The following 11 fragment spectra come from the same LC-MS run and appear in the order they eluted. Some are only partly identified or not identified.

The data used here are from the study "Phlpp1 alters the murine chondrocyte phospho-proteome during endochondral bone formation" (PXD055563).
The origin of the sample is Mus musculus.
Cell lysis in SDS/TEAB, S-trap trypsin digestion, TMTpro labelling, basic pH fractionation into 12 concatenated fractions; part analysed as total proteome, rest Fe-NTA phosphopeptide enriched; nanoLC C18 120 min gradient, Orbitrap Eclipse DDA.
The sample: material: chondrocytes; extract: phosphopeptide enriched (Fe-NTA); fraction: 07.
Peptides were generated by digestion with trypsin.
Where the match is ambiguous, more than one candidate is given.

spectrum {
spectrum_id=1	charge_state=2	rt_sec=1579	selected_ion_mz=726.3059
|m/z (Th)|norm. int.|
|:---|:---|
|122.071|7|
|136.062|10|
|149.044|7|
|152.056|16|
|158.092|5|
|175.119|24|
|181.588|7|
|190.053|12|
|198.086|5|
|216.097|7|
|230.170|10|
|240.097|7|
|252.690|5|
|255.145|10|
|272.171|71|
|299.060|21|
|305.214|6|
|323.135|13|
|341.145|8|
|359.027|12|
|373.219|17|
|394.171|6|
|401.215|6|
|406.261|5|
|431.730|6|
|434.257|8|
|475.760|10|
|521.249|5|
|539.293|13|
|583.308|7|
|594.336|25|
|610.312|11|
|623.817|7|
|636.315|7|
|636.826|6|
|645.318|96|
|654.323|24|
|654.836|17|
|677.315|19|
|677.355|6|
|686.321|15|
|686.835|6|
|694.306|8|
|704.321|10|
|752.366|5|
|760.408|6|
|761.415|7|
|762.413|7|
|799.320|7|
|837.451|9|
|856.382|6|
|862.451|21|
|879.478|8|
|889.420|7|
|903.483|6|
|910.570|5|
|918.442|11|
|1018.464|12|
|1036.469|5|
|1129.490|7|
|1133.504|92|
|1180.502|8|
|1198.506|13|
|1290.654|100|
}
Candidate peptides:
#1 [TMTpro]-EM[Oxidation]S[Phospho]SSEEPR (0.75)
#2 [TMTpro]-EM[Oxidation]SS[Phospho]SEEPR (0.10)
#3 [TMTpro]-EM[Oxidation]SSS[Phospho]EEPR (0.10)
Too few site-determining ions to place the modification firmly.
Explained peaks, assuming the first: y1-NH3 at 158.092 | y1 at 175.119 | y2-NH3 at 255.145 | y2 at 272.171 | cleaved tag at 305.214 | y3 at 401.215 | a1 at 406.261 | b1 at 434.257 | parent-H3PO4^2+ at 677.315 | parent-CH4SO^2+ at 694.306 | y6 at 704.321

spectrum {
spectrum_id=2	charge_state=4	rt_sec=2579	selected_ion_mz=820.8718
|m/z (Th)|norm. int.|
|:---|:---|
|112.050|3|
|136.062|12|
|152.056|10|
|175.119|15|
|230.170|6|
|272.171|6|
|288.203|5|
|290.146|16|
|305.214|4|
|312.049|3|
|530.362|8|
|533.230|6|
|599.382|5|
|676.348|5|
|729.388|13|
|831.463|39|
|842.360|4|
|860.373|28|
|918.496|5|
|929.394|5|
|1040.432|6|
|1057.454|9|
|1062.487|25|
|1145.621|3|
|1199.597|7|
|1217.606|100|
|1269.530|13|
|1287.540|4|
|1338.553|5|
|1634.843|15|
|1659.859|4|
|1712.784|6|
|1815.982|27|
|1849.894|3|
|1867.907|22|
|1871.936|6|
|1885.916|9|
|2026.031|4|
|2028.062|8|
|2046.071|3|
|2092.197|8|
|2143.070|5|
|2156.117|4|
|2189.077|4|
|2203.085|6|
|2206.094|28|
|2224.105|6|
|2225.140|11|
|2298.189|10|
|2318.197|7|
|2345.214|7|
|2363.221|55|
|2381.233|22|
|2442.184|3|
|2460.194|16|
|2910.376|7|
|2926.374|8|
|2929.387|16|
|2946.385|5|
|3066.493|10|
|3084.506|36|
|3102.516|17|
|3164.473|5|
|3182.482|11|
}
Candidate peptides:
#1 [TMTpro]-SRPADSPSDPK[TMTpro]S[Phospho]PDQS[Phospho]PTEQDDR (0.85)
#2 [TMTpro]-SRPADSPS[Phospho]DPK[TMTpro]SPDQS[Phospho]PTEQDDR (0.05)
Too few site-determining ions to place the modification firmly.
Explained peaks, assuming the first: y1 at 175.119 | y2 at 290.146 | cleaved tag at 305.214 | y4 at 533.230 | b5 at 831.463 | y7-H2O at 842.360 | y7 at 860.373 | b6 at 918.496 | y8-H3PO4 at 929.394 | y9-H3PO4 at 1057.454 | b9-H2O at 1199.597 | b9 at 1217.606 | y11-H3PO4 at 1269.530 | b12-H3PO4 at 1815.982 | b14-H3PO4 at 2028.062 | b15-H3PO4 at 2156.117

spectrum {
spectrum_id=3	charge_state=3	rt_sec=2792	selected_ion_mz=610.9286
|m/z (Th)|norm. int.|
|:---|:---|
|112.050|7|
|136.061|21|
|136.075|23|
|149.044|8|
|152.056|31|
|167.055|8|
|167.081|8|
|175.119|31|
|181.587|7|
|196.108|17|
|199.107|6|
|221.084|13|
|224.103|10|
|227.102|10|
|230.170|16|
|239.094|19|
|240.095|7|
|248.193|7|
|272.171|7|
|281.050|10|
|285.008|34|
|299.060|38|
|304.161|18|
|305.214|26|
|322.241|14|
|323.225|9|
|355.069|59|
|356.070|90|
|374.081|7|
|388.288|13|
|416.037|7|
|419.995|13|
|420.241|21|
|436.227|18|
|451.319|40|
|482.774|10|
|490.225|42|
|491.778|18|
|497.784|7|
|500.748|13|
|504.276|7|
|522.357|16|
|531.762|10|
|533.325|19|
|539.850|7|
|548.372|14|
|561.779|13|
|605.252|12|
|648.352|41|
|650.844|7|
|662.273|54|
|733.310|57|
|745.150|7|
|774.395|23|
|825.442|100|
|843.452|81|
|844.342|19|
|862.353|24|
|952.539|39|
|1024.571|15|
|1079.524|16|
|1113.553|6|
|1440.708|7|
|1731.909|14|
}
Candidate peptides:
#1 [TMTpro]-DLDGS[Phospho]PEAGDGEER (0.99)
Explained peaks: y1 at 175.119 | y2 at 304.161 | cleaved tag at 305.214 | b1 at 420.241 | y4 at 490.225 | b2 at 533.325 | y5 at 605.252 | b3 at 648.352 | y6 at 662.273 | y7 at 733.310 | b5-H3PO4 at 774.395 | y8-H2O at 844.342 | y8 at 862.353

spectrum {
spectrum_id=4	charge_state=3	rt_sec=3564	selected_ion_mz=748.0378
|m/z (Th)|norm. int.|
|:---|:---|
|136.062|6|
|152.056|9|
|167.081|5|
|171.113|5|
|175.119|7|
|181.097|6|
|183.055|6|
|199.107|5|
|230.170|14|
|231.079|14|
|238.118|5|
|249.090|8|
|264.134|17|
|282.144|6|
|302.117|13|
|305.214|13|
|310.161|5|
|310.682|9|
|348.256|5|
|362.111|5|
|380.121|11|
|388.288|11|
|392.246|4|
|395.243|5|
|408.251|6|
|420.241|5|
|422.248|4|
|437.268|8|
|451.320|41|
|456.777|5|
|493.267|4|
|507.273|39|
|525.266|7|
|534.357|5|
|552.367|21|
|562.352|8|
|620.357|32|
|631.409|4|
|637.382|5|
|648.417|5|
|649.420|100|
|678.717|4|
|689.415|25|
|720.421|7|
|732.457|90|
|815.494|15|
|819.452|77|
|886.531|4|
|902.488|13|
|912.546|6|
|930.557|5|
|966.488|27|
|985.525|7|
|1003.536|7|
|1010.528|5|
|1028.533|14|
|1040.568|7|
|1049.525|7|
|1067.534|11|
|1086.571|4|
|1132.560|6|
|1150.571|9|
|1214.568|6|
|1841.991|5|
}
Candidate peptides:
#1 [TMTpro]-SDLQAM[Oxidation]TM[Oxidation]PTT[Phospho]PTK[TMTpro] (0.98)
Explained peaks: internal PT-CO at 171.113 | internal PT-H2O at 181.097 | internal PT at 199.107 | internal M[Oxidation]T-H2O at 231.079 | internal M[Oxidation]T at 249.090 | cleaved tag at 305.214 | internal PTT[Phospho]-H2O at 362.111 | internal PTT[Phospho] at 380.121 | b1 at 392.246 | y1 at 451.320 | b2 at 507.273 | y2-H2O at 534.357 | y2 at 552.367 | b3 at 620.357 | y3-H2O at 631.409 | y3 at 649.420 | y4-H3PO4 at 732.457 | b5 at 819.452 | b6-CH4SO at 902.488 | y6-H3PO4 at 930.557 | b6 at 966.488 | b7-CH4SO at 1003.536 | y6-H2O at 1010.528 | y6 at 1028.533 | b7-H2O at 1049.525 | b7 at 1067.534 | b8-CH4SO at 1150.571 | b8 at 1214.568

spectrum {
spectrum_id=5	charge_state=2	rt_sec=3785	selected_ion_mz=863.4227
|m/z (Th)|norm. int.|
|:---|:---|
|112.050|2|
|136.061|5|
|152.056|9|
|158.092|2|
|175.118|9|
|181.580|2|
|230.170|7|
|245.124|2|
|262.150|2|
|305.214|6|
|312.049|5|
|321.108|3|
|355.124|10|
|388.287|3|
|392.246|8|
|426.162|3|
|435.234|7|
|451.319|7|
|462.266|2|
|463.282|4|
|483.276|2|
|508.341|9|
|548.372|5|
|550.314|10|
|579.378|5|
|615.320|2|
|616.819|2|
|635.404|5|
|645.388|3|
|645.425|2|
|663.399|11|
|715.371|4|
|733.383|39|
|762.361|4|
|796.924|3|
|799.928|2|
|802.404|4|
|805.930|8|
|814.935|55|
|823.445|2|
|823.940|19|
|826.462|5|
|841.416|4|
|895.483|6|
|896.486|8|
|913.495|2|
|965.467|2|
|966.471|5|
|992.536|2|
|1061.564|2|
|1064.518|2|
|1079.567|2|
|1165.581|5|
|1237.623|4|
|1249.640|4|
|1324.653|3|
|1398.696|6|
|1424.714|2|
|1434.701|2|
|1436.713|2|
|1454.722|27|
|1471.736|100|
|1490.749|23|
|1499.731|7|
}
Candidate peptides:
#1 [TMTpro]-SASLYS[Phospho]PSSTVSR (0.95)
Explained peaks: y1-NH3 at 158.092 | y1 at 175.118 | y2-NH3 at 245.124 | y2 at 262.150 | cleaved tag at 305.214 | b1 at 392.246 | y4 at 462.266 | b2 at 463.282 | b3 at 550.314 | a4 at 635.404 | b4-H2O at 645.388 | b4 at 663.399 | y7-H2O at 715.371 | y7 at 733.383 | y8-H3PO4 at 802.404 | b5 at 826.462 | b6-H3PO4 at 895.483 | y9-H3PO4 at 965.467 | b7-H3PO4 at 992.536 | b8-H3PO4 at 1079.567 | y11-H3PO4 at 1165.581

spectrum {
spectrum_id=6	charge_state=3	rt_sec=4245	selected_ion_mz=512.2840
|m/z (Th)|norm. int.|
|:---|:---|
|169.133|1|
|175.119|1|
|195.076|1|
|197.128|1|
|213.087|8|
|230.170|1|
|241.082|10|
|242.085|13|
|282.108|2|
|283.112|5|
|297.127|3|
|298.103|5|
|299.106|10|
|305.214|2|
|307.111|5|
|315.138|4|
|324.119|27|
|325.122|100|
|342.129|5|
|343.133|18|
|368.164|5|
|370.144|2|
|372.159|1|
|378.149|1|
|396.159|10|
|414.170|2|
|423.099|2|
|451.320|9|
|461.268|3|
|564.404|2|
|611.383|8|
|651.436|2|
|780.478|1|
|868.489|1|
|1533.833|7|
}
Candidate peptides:
#1 [TMTpro]-SS[Phospho]PVESLK[TMTpro] (0.70)
#2 [TMTpro]-S[Phospho]SPVESLK[TMTpro] (0.15)
Too few site-determining ions to place the modification firmly.
Explained peaks, assuming the first: cleaved tag at 305.214 | y1 at 451.320 | b2-H3PO4 at 461.268 | y2 at 564.404 | y3 at 651.436 | y4 at 780.478

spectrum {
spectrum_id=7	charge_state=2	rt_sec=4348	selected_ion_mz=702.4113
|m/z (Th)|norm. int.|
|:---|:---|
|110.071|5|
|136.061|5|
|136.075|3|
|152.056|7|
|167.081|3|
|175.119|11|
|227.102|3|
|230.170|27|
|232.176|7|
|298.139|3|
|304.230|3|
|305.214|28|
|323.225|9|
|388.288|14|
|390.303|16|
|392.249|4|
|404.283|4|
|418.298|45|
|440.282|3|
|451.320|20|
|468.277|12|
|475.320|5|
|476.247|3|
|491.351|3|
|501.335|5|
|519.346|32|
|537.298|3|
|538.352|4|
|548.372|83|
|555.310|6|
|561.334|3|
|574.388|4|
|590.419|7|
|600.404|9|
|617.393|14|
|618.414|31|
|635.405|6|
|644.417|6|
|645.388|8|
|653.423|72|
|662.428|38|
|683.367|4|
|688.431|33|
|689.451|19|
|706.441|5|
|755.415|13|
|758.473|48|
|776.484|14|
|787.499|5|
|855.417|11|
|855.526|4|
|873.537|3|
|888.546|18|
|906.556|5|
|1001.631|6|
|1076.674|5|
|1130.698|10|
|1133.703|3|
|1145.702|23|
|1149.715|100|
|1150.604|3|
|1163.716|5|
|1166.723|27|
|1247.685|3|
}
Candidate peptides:
#1 [TMTpro]-LTVAS[Phospho]PK[TMTpro] (0.99)
Explained peaks: cleaved tag at 305.214 | a1 at 390.303 | b1 at 418.298 | y1 at 451.320 | a2 at 491.351 | b2-H2O at 501.335 | b2 at 519.346 | y2 at 548.372 | a3 at 590.419 | b3-H2O at 600.404 | y3-H3PO4 at 617.393 | b3 at 618.414 | parent-H3PO4^2+ at 653.423 | y4-H3PO4 at 688.431 | b4 at 689.451 | b5-H3PO4 at 758.473 | y5-H3PO4 at 787.499 | b6-H3PO4 at 855.526 | y6-H3PO4 at 888.546

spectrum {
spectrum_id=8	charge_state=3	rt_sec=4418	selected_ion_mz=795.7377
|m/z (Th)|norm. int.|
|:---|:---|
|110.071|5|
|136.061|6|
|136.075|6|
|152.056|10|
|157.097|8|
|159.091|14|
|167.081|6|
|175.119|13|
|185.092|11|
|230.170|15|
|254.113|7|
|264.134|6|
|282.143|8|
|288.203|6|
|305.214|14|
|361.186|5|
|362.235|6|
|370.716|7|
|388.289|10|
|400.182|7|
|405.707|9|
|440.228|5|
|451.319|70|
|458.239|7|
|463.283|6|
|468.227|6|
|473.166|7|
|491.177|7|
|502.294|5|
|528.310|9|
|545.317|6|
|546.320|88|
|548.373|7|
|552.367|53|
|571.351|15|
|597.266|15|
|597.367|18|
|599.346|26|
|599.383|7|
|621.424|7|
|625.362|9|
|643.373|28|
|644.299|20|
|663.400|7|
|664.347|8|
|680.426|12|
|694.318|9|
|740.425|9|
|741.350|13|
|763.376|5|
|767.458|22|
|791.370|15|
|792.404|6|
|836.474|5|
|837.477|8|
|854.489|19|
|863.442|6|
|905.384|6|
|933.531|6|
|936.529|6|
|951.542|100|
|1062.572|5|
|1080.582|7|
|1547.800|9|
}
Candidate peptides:
#1 [TMTpro]-GTT[Phospho]PPPPSWEPSSQTK[TMTpro] (0.98)
Explained peaks: internal PS-CO at 157.097 | Imm-W at 159.091 | internal PS-H2O at 167.081 | internal PS at 185.092 | internal PPS-H2O at 264.134 | internal PPS at 282.143 | cleaved tag at 305.214 | b1 at 362.235 | internal PSSQ at 400.182 | y1 at 451.319 | b2 at 463.283 | internal PPSW at 468.227 | b3-H3PO4 at 546.320 | y2 at 552.367 | internal PPSWE at 597.266 | b4-H3PO4 at 643.373 | b3 at 644.299 | y3-NH3 at 663.400 | y3 at 680.426 | internal PPPSWE at 694.318 | b5-H3PO4 at 740.425 | b4 at 741.350 | y4 at 767.458 | y5-H2O at 836.474 | b6-H3PO4 at 837.477 | y5 at 854.489 | y6-H2O at 933.531 | y6 at 951.542 | y7-H2O at 1062.572 | y7 at 1080.582 | y11 at 1547.800

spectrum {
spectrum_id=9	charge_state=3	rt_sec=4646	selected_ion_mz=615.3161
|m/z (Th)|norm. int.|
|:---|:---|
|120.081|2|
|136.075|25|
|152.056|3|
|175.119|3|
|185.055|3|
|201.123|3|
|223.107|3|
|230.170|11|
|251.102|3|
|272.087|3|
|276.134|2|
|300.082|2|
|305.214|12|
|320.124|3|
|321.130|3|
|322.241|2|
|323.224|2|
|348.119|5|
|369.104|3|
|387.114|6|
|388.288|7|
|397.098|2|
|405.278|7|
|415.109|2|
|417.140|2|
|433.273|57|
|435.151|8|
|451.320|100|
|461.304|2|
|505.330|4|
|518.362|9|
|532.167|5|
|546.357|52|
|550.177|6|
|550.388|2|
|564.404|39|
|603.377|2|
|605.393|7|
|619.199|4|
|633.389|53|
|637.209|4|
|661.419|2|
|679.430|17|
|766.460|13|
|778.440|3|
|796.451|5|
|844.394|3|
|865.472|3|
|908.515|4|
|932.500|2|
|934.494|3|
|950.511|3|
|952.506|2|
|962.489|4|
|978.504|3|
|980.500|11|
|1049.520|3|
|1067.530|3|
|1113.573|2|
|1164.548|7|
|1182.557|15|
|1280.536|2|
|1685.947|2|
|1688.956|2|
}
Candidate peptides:
#1 [TMTpro]-QLSYS[Phospho]DSDLK[TMTpro] (0.98)
Explained peaks: Imm-Y at 136.075 | internal LS at 201.123 | internal SY-CO at 223.107 | internal SY at 251.102 | cleaved tag at 305.214 | a1 at 405.278 | b1 at 433.273 | y1 at 451.320 | a2 at 518.362 | b2 at 546.357 | y2 at 564.404 | a3 at 605.393 | b3 at 633.389 | y3-H2O at 661.419 | y3 at 679.430 | y4 at 766.460 | b4-H2O at 778.440 | b4 at 796.451 | b5-H3PO4 at 865.472 | y6-H3PO4 at 950.511 | b6-H3PO4 at 980.500 | b7-H3PO4 at 1067.530 | y7-H3PO4 at 1113.573 | b8-H3PO4 at 1182.557 | b8 at 1280.536

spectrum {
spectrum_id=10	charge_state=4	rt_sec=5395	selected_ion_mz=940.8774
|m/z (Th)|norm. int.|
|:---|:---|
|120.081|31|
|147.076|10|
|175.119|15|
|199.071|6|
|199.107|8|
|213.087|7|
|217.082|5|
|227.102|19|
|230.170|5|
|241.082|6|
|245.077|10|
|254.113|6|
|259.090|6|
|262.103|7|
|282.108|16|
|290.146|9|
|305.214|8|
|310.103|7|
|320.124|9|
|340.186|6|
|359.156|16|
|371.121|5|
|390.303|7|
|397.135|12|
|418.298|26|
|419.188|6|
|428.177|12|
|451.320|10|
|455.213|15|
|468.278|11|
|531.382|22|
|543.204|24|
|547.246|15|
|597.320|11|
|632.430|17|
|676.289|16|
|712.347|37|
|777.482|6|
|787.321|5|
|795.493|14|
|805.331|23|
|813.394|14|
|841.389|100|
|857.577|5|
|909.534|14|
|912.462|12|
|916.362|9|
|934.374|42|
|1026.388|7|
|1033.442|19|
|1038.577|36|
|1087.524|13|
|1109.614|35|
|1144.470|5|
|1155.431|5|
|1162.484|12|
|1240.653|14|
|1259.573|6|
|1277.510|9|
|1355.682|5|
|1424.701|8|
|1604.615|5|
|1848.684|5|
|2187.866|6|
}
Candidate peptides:
#1 [TMTpro]-YEDEVFGDSEPELDEES[Phospho]EDEVEEEQEDR (0.80)
#2 [TMTpro]-YEDEVFGDS[Phospho]EPELDEESEDEVEEEQEDR (0.15)
Too few site-determining ions to place the modification firmly.
Explained peaks, assuming the first: Imm-F at 120.081 | y1 at 175.119 | internal SE-H2O at 199.071 | internal EP-CO at 199.107 | internal SE at 217.082 | internal EP at 227.102 | internal EE-H2O at 241.082 | internal ED at 245.077 | internal EE at 259.090 | y2 at 290.146 | cleaved tag at 305.214 | internal FGD at 320.124 | internal PEL at 340.186 | y3 at 419.188 | internal PELD at 455.213 | b1 at 468.278 | y4 at 547.246 | b2 at 597.320 | y5 at 676.289 | b3 at 712.347 | y6-H2O at 787.321 | y6 at 805.331 | a4 at 813.394 | b4 at 841.389 | y7-H2O at 916.362 | y7 at 934.374 | y8 at 1033.442 | b6 at 1087.524 | y9-H2O at 1144.470 | y9 at 1162.484 | b8 at 1259.573 | y10 at 1277.510 | y13-H3PO4 at 1604.615 | y15-H3PO4 at 1848.684 | y18-H3PO4 at 2187.866

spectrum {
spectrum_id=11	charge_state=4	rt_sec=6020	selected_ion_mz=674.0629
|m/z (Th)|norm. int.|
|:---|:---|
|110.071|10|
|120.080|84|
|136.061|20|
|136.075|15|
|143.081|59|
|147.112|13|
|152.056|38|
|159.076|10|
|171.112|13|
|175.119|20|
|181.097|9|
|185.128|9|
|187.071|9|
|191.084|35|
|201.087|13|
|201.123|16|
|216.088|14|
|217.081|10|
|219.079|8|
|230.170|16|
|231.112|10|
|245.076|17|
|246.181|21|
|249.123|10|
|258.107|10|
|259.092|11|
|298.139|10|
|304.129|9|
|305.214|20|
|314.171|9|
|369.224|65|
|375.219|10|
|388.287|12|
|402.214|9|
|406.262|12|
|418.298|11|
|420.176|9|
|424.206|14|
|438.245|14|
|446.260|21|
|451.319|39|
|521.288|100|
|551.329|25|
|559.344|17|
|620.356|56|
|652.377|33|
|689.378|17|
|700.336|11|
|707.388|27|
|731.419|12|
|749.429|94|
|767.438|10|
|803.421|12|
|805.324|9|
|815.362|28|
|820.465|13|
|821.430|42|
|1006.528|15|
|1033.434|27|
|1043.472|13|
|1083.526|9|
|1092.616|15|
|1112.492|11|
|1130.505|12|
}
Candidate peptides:
#1 [TMTpro]-TDVSNFDEEFTGEAPTLS[Phospho]PPR (0.99)
Explained peaks: Imm-F at 120.080 | internal TG at 159.076 | y1 at 175.119 | internal GE at 187.071 | internal EA at 201.087 | internal DE-CO at 217.081 | internal FT-H2O at 231.112 | internal DE at 245.076 | internal FT at 249.123 | internal GEA at 258.107 | internal EE at 259.092 | internal EAP at 298.139 | cleaved tag at 305.214 | y3 at 369.224 | y7-H3PO4^2+ at 375.219 | b1 at 406.262 | y7^2+ at 424.206 | y4-H3PO4 at 438.245 | b2 at 521.288 | y5-H3PO4 at 551.329 | b3 at 620.356 | y6-H3PO4 at 652.377 | b4-H2O at 689.378 | b4 at 707.388 | y7-H3PO4 at 749.429 | b5-H2O at 803.421 | y8-H3PO4 at 820.465 | b5 at 821.430 | y10-H3PO4 at 1006.528 | b7 at 1083.526